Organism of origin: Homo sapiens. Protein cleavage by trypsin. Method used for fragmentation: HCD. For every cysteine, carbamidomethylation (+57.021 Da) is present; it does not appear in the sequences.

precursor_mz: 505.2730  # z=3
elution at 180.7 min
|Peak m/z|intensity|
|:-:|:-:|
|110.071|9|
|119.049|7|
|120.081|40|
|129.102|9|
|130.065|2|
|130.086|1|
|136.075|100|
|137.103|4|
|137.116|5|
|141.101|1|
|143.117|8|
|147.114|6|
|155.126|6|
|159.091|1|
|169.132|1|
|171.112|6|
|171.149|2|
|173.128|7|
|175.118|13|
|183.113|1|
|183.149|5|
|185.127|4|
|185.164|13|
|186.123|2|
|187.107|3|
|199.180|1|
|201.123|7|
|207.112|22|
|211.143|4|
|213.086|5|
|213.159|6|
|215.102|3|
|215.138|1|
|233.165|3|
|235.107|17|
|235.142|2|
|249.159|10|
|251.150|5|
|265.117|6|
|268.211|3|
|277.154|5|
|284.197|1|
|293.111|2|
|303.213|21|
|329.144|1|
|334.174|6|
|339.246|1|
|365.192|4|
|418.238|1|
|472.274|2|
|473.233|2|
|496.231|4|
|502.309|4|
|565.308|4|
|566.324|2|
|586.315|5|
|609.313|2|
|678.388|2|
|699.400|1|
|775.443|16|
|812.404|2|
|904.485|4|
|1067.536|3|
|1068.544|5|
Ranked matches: {"YAVLYQ[+0.9840]PLFDKR": 0.99}
Chemical formula: C73H108N16O19 | Calculated mass: 1512.7977 Da | Precursor mass error: -0.3 ppm | Explained intensity: 69% | Bonds covered: 9 of 11 | Protein match: Nucleosome assembly protein 1-like 1 (NAP1L1, P55209) | Residues: 106-117 | Species: Homo sapiens | Measured neutral mass: 1512.797 Da
Labelled peaks: Imm-Y (136.08); Imm-F (120.08); a2 (207.11); y2 (303.21); b2 (235.11); y6 (775.44); int(VL-CO) (185.16); y1 (175.12); int(LY-CO) (249.16); int(AV-CO) (143.12); int(VL) (213.16); b3 (334.17); int(AV) (171.11); int(YQ[+0.9840]-CO) (265.12); int(PL-CO) (183.15); int(LY) (277.15); int(PL) (211.14); y7 (904.49); y4 (565.31); int(YQ[+0.9840]) (293.11); y5 (678.39); y3 (418.24); int(AVL) (284.20)